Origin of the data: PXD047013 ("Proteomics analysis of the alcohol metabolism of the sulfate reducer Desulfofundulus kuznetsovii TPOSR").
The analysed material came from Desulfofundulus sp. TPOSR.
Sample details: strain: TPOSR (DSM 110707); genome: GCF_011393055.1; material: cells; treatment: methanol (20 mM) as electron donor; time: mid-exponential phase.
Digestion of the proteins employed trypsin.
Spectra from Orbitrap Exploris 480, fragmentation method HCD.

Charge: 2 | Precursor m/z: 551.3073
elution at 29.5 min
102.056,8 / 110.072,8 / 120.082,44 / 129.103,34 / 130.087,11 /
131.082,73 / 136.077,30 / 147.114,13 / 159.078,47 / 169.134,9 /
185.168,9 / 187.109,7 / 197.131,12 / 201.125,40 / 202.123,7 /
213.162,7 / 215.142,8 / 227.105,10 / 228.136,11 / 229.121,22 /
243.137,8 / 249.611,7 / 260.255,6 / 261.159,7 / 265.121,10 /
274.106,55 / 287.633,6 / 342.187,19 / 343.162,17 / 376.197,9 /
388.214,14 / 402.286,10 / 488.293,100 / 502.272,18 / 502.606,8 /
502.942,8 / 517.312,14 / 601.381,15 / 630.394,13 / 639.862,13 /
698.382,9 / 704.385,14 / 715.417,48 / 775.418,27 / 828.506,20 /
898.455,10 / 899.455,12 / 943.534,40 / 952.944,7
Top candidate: SADINIPMIK, probability 0.99
Modifications: none | Elemental formula: C48H84N12O15S | Explained intensity: 59% | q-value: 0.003 | Source protein: Formiminotetrahydrofolate cyclodeaminase (SAMN02745219_02209, A0A1M6I5P9) | Termini: one end was not made by the enzyme | Residues the ladder does not order: S1-A2, P7-I9
Assignments: 129.103 y1-H2O | 130.087 y1-NH3 | 131.082 a2 | 147.114 y1 | 159.078 b2 | 201.125 int(DI-CO) | 228.136 int(IN) | 229.121 int(DI) | 274.106 b3 | 342.187 int(IPM) | 343.162 int(DIN) | 488.293 y4 | 601.381 y5 | 715.417 y6 | 828.506 y7 | 943.534 y8